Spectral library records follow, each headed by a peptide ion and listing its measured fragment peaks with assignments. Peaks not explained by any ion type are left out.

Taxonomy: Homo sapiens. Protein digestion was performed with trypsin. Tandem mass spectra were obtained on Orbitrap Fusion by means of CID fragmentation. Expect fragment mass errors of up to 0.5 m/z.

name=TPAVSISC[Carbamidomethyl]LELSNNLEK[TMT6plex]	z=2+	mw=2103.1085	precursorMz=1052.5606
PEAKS
- 376.2; 29 y1
- 505.4; 21 y2
- 551.4; 14 b6-H2O
- 618.5; 18 y3
- 732.5; 23 y4
- 846.5; 57 y5
- 911.6; 12 b9-H2O
- 915.6; 7 y6-H2O
- 916.5; 8 y6-NH3
- 929.6; 7 b9
- 933.5; 100 y6
- 934.6; 13 y6 13C
- 953.6; 6 y15++
- 1029.7; 10 y7-NH3
- 1040.6; 8 b10-H2O
- 1043.4; 23 precursor-H2O++
- 1046.6; 22 y7
- 1153.6; 16 b11-H2O
- 1171.6; 33 b11
- 1172.7; 9 b11 13C
- 1175.7; 48 y8
- 1176.7; 9 y8 13C
- 1240.6; 12 b12-H2O
- 1258.7; 10 b12
- 1288.7; 23 y9
- 1289.7; 7 y9 13C
- 1372.7; 7 b13
- 1448.8; 24 y10
- 1449.8; 7 y10 13C
- 1535.9; 61 y11
- 1536.8; 9 y11 13C
- 1599.8; 13 b15
- 1649.0; 9 y12
- 1728.9; 18 b16
- 1729.9; 7 b16 13C
- 1735.9; 22 y13
- 1737.0; 7 y13 13C
Confidence: firm

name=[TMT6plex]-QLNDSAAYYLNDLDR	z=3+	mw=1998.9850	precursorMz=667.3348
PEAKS
- 290.0; 13 y2
- 403.3; 10 y3
- 454.8; 10 y7++
- 465.4; 48 b7++
- 518.3; 17 y4
- 536.2; 27 y8++
- 546.8; 90 b8++
- 614.3; 11 y5-H2O
- 628.5; 100 b9++
- 632.3; 57 y5
- 633.3; 17 y5 13C
- 650.8; 23 y11++
- 684.9; 26 b10++
- 745.4; 48 y6
- 746.4; 14 y6 13C
- 799.6; 17 b12++
- 856.1; 16 b13++
- 908.5; 51 y7
- 909.5; 19 y7 13C
- 913.4; 9 b14++
- 929.5; 66 b7
- 930.5; 16 b7 13C
- 1071.5; 28 y8
- 1072.6; 11 y8 13C
- 1092.5; 33 b8
- 1093.6; 17 b8 13C
Confidence: firm